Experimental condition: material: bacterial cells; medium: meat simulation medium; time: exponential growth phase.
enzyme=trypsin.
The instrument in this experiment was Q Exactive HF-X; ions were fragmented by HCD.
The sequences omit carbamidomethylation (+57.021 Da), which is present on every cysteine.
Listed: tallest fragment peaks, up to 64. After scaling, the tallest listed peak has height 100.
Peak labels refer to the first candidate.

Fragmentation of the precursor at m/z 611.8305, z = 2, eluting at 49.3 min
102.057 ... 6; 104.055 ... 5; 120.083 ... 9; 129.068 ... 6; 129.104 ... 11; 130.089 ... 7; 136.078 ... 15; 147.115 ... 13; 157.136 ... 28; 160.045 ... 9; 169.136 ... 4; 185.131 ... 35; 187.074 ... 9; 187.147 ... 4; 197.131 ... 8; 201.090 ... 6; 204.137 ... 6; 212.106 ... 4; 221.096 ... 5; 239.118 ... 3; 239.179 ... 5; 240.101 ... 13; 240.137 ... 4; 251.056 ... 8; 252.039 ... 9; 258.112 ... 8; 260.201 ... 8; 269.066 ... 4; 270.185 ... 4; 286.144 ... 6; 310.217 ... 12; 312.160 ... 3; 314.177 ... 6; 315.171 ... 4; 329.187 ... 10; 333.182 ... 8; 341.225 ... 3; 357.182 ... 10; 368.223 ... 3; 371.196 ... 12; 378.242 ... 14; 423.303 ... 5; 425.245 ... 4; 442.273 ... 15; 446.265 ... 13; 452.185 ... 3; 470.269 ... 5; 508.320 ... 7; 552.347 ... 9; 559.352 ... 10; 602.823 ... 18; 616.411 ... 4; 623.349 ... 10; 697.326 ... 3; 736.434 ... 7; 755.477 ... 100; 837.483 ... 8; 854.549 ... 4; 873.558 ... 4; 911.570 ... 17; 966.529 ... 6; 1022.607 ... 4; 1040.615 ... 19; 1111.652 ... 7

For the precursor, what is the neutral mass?
The expression (m/z − 1.00728) × 2 evaluates to 1221.646 Da.

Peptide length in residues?
It contains 10 residues.

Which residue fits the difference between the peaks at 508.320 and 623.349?
They sit 115.029 apart, and that matches aspartate (D) (residue mass 115.027).

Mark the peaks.
147.12 y1, 260.20 y2, 508.32 y4, 623.35 y5, 736.43 y6, 837.48 y7, 966.53 y8, 129.10 y1-H2O, 130.09 y1-NH3, 239.12 b2-H2O, 240.10 b2-NH3, 697.33 b6-H2O, 602.82 p-H2O(2+), 102.06 E immonium, 120.08 F immonium

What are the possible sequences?
QQETLDTFLK
Est. probability: 99%
Lower-ranked matches: -

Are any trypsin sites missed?
No site was missed.

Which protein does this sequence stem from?
Carbamoyl phosphate synthase small chain (pyrAA, A0A1D2JX70, Brochothrix thermosphacta), residues 93 to 102.